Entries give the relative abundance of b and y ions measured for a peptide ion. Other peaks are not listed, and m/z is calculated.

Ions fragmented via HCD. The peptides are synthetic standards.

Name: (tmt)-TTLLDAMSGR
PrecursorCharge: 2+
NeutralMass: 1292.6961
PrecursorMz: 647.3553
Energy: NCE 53
mz_values: [175.119, 232.140, 319.172, 331.218, 432.266, 450.213, 521.250, 545.350, 636.277, 658.434, 749.361, 773.461, 844.498, 862.445]
intensity_values: [970, 285, 214, 685, 999, 128, 999, 828, 71, 171, 43, 785, 43, 29]
ion: ["y1", "y2", "y3", "b1", "b2", "y4", "y5", "b3", "y6", "b4", "y7", "b5", "b6", "y8"]

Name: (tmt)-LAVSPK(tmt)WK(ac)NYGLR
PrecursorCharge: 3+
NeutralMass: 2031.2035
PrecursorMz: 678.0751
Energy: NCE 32
mz_values: [175.119, 343.254, 414.291, 513.360, 527.855, 600.392, 620.895, 622.331, 705.947, 716.917, 760.433, 762.969, 792.436, 809.967, 844.500, 845.486, 873.011, 929.553, 978.516]
intensity_values: [789, 589, 440, 310, 340, 290, 280, 120, 480, 759, 390, 360, 130, 280, 260, 999, 310, 559, 220]
ion: ["y1", "b1", "b2", "b3", "b6(2+)", "b4", "b7(2+)", "y5", "b8(2+)", "y9(2+)", "y10(2+)", "b9(2+)", "y6", "y11(2+)", "b10(2+)", "y12(2+)", "b11(2+)", "b12(2+)", "y7"]

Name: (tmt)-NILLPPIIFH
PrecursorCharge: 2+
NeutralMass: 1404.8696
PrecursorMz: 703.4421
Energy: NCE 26
mz_values: [156.077, 303.145, 344.213, 416.229, 457.297, 529.313, 570.381, 626.366, 683.465, 723.419, 780.518, 836.503, 949.587, 990.655, 1103.739, 1250.807]
intensity_values: [589, 559, 20, 150, 60, 10, 110, 20, 999, 260, 30, 20, 20, 180, 220, 180]
ion: ["y1", "y2", "b1", "y3", "b2", "y4", "b3", "y5", "b4", "y6", "b5", "y7", "y8", "b7", "b8", "b9"]

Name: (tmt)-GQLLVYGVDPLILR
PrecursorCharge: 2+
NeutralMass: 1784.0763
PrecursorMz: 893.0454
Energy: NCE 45
mz_values: [175.119, 287.192, 288.203, 401.287, 415.250, 514.371, 528.334, 611.424, 641.418, 740.487, 903.550, 960.572, 1174.667]
intensity_values: [390, 210, 90, 50, 619, 20, 500, 999, 420, 180, 40, 60, 30]
ion: ["y1", "b1", "y2", "y3", "b2", "y4", "b3", "y5", "b4", "b5", "b6", "b7", "b9"]

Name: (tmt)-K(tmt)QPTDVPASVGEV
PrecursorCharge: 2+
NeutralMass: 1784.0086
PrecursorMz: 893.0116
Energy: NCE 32
mz_values: [247.129, 304.150, 403.219, 490.251, 564.345, 587.428, 612.871, 648.390, 658.341, 691.906, 715.487, 741.440, 757.409, 769.951, 834.472, 913.587, 1028.614, 1127.682, 1295.772, 1382.804]
intensity_values: [16, 81, 48, 48, 999, 145, 226, 564, 435, 902, 242, 387, 81, 370, 500, 32, 516, 467, 81, 32]
ion: ["y2", "y3", "y4", "y5", "b6(2+)", "b1", "b7(2+)", "b8(2+)", "y7", "b9(2+)", "b2", "b10(2+)", "y8", "b11(2+)", "b12(2+)", "b4", "b5", "b6", "b8", "b9"]

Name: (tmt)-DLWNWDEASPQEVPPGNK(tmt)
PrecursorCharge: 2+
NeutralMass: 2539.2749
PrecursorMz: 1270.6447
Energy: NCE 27
mz_values: [345.197, 376.276, 458.281, 490.319, 547.340, 644.393, 741.446, 758.403, 840.514, 944.483, 969.557, 1059.510, 1188.552, 1194.668, 1259.589, 1281.700, 1346.621, 1352.737, 1481.780, 1596.807, 1700.775, 1799.844]
intensity_values: [40, 40, 30, 10, 10, 80, 999, 40, 70, 40, 20, 80, 40, 110, 60, 40, 110, 20, 20, 10, 20, 90]
ion: ["b1", "y1", "b2", "y2", "y3", "y4", "y5", "b4", "y6", "b5", "y7", "b6", "b7", "y9", "b8", "y10", "b9", "y11", "y12", "y13", "b12", "b13"]

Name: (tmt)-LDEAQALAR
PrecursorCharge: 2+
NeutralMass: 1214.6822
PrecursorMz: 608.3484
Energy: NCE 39
mz_values: [175.119, 246.156, 343.254, 359.240, 430.277, 458.281, 558.336, 587.324, 629.373, 658.361, 758.416, 786.419, 857.457, 873.442, 970.541]
intensity_values: [999, 70, 210, 60, 80, 430, 50, 360, 260, 330, 529, 470, 509, 230, 140]
ion: ["y1", "y2", "b1", "y3", "y4", "b2", "y5", "b3", "y6", "b4", "y7", "b5", "b6", "y8", "b7"]

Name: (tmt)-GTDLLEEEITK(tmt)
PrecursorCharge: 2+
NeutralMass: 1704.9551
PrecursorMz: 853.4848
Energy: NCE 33
mz_values: [287.192, 376.276, 388.239, 477.323, 503.266, 590.407, 616.350, 719.450, 729.434, 848.493, 858.477, 977.535, 987.520, 1090.619, 1116.562, 1203.703, 1229.646]
intensity_values: [120, 759, 110, 430, 999, 270, 260, 250, 290, 250, 290, 270, 200, 190, 320, 380, 190]
ion: ["b1", "y1", "b2", "y2", "b3", "y3", "b4", "y4", "b5", "y5", "b6", "y6", "b7", "y7", "b8", "y8", "b9"]

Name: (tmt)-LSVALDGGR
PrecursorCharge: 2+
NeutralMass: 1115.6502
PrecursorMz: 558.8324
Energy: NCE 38
mz_values: [175.119, 232.140, 289.162, 343.254, 404.189, 430.286, 517.273, 529.355, 588.310, 600.392, 687.378, 713.476, 774.410, 828.503, 885.524, 942.546]
intensity_values: [160, 10, 999, 160, 30, 120, 10, 110, 40, 170, 20, 40, 80, 150, 10, 20]
ion: ["y1", "y2", "y3", "b1", "y4", "b2", "y5", "b3", "y6", "b4", "y7", "b5", "y8", "b6", "b7", "b8"]

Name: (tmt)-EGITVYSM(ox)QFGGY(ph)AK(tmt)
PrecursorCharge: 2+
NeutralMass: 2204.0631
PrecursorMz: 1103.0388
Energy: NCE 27
mz_values: [359.213, 376.276, 416.234, 447.313, 529.318, 630.366, 729.434, 747.364, 804.385, 892.498, 951.454, 979.530, 1079.512, 1126.565, 1254.624, 1313.580, 1401.692, 1476.643, 1676.759, 1829.802, 1846.865]
intensity_values: [539, 819, 190, 350, 699, 609, 999, 210, 729, 889, 380, 340, 80, 150, 240, 310, 230, 490, 240, 110, 140]
ion: ["b1", "y1", "b2", "y2", "b3", "b4", "b5", "y4", "y5", "b6", "y6", "b7", "y7", "b8", "b9", "y9", "b10", "y10", "y12", "b14", "y14"]

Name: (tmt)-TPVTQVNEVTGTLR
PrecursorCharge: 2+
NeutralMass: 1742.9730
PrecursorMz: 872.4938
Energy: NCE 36
mz_values: [175.119, 288.203, 331.218, 428.271, 446.272, 527.339, 547.320, 628.387, 646.388, 707.388, 756.445, 775.431, 855.514, 889.474, 969.557, 988.542, 1098.599, 1116.601, 1197.668, 1217.648, 1298.715, 1316.717, 1413.770, 1456.785, 1569.869]
intensity_values: [190, 30, 819, 30, 40, 140, 60, 80, 150, 70, 130, 40, 100, 140, 40, 150, 120, 120, 50, 260, 30, 70, 999, 30, 30]
ion: ["y1", "y2", "b1", "b2", "y4", "b3", "y5", "b4", "y6", "y13(2+)", "b5", "y7", "b6", "y8", "b7", "y9", "b8", "y10", "b9", "y11", "b10", "y12", "y13", "b12", "b13"]

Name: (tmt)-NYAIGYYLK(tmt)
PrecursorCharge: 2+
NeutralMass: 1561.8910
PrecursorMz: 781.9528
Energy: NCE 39
mz_values: [344.213, 376.276, 489.360, 507.276, 578.314, 652.423, 691.398, 748.419, 815.486, 872.508, 911.482, 985.592, 1056.629, 1074.546, 1187.630, 1219.692]
intensity_values: [599, 999, 340, 589, 829, 230, 400, 270, 150, 529, 210, 170, 150, 130, 70, 70]
ion: ["b1", "y1", "y2", "b2", "b3", "y3", "b4", "b5", "y4", "y5", "b6", "y6", "y7", "b7", "b8", "y8"]

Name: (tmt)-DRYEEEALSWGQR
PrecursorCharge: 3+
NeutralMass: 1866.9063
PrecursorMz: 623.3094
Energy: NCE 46
mz_values: [175.119, 251.153, 303.178, 332.684, 345.197, 360.199, 397.206, 461.727, 501.298, 526.248, 546.278, 561.767, 618.309, 633.310, 661.825, 746.394, 793.404, 817.432, 922.447, 946.474, 1051.489, 1075.517, 1122.526, 1204.559]
intensity_values: [999, 240, 60, 50, 290, 340, 240, 290, 60, 749, 300, 460, 160, 739, 80, 360, 100, 310, 190, 160, 390, 70, 220, 110]
ion: ["y1", "b2(2+)", "y2", "b3(2+)", "b1", "y3", "b4(2+)", "b5(2+)", "b2", "b6(2+)", "y4", "b7(2+)", "b8(2+)", "y5", "b9(2+)", "y6", "b4", "y7", "b5", "y8", "b6", "y9", "b7", "y10"]